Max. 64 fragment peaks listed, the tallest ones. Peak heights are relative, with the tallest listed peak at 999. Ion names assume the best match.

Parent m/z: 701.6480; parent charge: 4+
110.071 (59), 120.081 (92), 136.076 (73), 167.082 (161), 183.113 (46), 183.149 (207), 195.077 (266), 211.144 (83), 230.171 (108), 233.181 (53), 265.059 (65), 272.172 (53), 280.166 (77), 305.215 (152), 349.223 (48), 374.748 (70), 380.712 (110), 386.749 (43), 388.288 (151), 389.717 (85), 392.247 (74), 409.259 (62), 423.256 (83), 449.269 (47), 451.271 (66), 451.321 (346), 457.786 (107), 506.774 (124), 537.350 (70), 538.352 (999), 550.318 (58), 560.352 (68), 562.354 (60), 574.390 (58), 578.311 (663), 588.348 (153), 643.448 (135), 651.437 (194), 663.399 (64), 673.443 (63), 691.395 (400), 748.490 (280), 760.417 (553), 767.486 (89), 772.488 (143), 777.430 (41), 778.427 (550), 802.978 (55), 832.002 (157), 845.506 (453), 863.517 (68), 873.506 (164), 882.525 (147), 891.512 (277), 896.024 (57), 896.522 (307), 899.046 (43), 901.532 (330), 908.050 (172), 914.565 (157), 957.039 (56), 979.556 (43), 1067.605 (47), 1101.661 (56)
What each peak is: 451.321 = y1+ +K[TMTpro] | 538.352 = y2+ +S | 651.437 = y3+ +I | 748.490 = y4+ +P | 374.748 = y4++ | 506.774 = y6++ +PS[Phospho] | 957.039 = y11++ | 392.247 = b1+ +[TMTpro]-S | 449.269 = b2+ +G | 578.311 = b3+ +E | 691.395 = b4+ +I | 778.427 = b5+ +S | 891.512 = b6+ +L | 767.486 = b9++ +PIK[TMTpro] | 832.002 = b10++ +E | 896.522 = b11++ +E | 409.259 = y5-H3PO4++ | 914.565 = y6-H3PO4+ | 457.786 = y6-H3PO4++ | 802.978 = y9-H3PO4++ | 908.050 = y11-H3PO4++ | 760.417 = b5-H2O+ | 873.506 = b6-H2O+ | 979.556 = b13-H3PO4++ | 550.318 = a3+ | 663.399 = a4+ | 863.517 = a6+ | 183.149 = internal LP-CO | 211.144 = internal LP | 265.059 = internal PS[Phospho] | 562.354 = internal K[TMTpro]E | 643.448 = internal PIK[TMTpro] | 772.488 = internal PIK[TMTpro]E | 901.532 = internal PIK[TMTpro]EE | 305.215 = intact tag
First choice: [TMTpro]-SGEISLPIK[TMTpro]EEPS[Phospho]PISK[TMTpro]
Confidence in the match: 0.99
Formula: C104[13C]21H211N22[15N]6O40P
Precursor mass error: +1.0 ppm
Share of listed intensity explained: 72%
Backbone bonds with an ion: 13 of 16
From protein: Myocardin-related transcription factor B (MRTFB, Q9ULH7)
Measured neutral mass: 2802.563 Da

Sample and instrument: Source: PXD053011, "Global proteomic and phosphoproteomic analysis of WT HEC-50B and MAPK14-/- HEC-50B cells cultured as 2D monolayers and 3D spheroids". Organism: Homo sapiens. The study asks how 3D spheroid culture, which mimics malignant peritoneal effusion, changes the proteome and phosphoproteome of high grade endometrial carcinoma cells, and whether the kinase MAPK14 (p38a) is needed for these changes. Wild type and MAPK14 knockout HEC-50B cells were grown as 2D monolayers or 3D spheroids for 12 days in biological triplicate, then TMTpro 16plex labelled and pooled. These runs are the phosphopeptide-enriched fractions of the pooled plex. Sample details: strain: HEC-50B; material: cells; time: 12 days culture; extract: phosphopeptides (Fe-NTA enrichment); mixed conditions: wild type and MAPK14 knockout, 2D monolayer and 3D spheroid; fraction: 3. The proteins underwent trypsin digestion. The fragmentation method was HCD, and the measurements were made on Orbitrap Exploris 480.